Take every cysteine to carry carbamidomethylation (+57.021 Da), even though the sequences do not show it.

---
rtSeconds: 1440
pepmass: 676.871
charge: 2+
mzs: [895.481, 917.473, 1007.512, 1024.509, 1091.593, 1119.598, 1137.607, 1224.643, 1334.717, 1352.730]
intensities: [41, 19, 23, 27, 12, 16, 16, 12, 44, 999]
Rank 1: KSLETAFASAISK
ID confidence: 0.90
Modified residues: none
Theoretical neutral mass: 1351.7347 Da
Measured neutral mass: 1351.727 Da
Residues the ladder does not order: L3-E4, T5-I11, S12-K13
What each peak is:
mz,ion
895.48,y9
917.47,b9-H2O
1007.51,y10-NH3
1119.60,b11
1137.61,y11
1224.64,y12

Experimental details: Species of origin: Periconia digitata. Cleavage enzyme: trypsin. Acquisition was done on timsTOF Pro.